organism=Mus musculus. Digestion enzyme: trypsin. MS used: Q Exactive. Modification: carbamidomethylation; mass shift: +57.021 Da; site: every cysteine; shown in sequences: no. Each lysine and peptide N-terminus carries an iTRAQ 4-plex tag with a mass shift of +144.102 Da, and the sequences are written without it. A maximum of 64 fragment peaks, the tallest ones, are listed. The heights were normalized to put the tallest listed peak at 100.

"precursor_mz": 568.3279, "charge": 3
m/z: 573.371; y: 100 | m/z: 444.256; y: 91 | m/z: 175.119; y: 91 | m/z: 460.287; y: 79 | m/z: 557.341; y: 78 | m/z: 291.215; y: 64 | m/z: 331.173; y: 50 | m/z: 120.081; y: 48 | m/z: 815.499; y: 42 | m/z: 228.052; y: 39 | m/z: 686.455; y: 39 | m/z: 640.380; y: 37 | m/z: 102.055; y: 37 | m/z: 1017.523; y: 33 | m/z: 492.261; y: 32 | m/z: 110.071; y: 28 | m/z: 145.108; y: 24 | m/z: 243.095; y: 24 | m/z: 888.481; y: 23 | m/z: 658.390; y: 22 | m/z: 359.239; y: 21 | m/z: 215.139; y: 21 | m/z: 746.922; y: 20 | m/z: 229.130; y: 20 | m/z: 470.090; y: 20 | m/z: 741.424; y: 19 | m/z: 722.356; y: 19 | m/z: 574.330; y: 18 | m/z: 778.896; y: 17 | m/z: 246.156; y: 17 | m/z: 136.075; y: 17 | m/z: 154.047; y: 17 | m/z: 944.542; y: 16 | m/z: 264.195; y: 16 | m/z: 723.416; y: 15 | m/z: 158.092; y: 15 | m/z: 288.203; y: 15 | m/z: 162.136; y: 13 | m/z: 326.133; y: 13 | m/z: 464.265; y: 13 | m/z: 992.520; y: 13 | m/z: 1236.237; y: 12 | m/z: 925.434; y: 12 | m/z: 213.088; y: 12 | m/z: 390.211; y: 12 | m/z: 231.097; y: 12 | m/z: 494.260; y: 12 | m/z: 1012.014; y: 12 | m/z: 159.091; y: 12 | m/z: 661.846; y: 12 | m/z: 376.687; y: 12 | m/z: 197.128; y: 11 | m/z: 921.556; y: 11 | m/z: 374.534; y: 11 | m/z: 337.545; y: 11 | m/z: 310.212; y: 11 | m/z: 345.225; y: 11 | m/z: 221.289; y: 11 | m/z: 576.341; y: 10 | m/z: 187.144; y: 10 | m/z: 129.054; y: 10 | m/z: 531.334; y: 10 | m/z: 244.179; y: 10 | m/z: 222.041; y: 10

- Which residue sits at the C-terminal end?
  Arginine, written R.

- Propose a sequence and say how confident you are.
  #1 ADLLTTEEILTLAR (prob. 0.99)

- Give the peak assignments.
  y5 at 573.371; b3 at 444.256; y1 at 175.119; y4 at 460.287; b4 at 557.341; b2 at 331.173; y7 at 815.499; y6 at 686.455; b5-H2O at 640.380; E immonium at 102.055; b8 at 1017.523; intact tag at 145.108; b7 at 888.481; b5 at 658.390; y3 at 359.239; int(LT) at 215.139; y2-NH3 at 229.130; b6-H2O at 741.424; y2 at 246.156; y8 at 944.542; y1-NH3 at 158.092; y8-NH3++ at 464.265; int(TE-H2O) at 213.088; int(TE) at 231.097; int(LT-H2O) at 197.128; int(LT-CO) at 187.144

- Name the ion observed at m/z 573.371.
  That peak, m/z 573.371, is y5: the last 5 residues (LTLAR), charge 1+.

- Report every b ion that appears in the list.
  b2, b3, b4, b5, b7 and b8.

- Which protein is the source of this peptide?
  Molybdenum cofactor biosynthesis protein 1 (Mocs1, Q5RKZ7), residues 99 to 112.